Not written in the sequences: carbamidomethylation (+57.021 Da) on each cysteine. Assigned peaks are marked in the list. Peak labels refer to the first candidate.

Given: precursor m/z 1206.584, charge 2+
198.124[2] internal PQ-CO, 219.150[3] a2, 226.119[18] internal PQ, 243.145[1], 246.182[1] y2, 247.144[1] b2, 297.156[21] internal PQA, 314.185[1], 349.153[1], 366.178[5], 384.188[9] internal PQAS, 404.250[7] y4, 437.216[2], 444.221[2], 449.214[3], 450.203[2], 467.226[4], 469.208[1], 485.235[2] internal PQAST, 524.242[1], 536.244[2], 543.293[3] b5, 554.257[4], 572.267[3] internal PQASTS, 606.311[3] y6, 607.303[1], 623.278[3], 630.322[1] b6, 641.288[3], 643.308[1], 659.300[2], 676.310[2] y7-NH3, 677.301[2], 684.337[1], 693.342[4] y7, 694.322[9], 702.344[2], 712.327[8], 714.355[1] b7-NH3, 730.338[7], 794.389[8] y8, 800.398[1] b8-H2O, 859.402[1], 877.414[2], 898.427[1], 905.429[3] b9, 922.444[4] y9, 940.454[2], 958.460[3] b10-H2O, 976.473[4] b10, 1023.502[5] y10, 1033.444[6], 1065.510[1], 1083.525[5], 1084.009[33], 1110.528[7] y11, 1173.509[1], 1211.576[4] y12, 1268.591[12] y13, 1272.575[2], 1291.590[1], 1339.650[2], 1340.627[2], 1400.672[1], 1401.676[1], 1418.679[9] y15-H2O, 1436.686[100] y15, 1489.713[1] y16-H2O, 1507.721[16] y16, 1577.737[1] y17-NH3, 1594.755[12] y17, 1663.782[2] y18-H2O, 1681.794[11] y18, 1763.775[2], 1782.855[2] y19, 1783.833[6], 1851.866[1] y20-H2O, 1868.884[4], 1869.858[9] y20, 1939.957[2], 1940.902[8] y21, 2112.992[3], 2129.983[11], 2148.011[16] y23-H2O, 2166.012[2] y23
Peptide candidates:
#1 FVPQASTSSAPAGTSTQTSSDGTVK | 99%
Chemical formula: C100H162N28O41
Intensity explained: 67%
Organism: Sordaria macrospora
Precursor neutral mass: 2411.153 Da
Residues the ladder does not order: F1-V2, P3-Q4, P11-A12, S20-D21, G22-T23, V24-K25

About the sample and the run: Species of origin: Sordaria macrospora. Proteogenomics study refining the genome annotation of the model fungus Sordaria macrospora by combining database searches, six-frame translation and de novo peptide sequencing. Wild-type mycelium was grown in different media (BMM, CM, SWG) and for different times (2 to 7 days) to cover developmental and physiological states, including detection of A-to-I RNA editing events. Sample details: strain: R19027 (wild type); genotype: wild type; genome: PRJNA391581; material: mycelium; time: 7 days; medium: BMM liquid medium; method: trypsin digestion, pH 8. Proteins were digested with trypsin.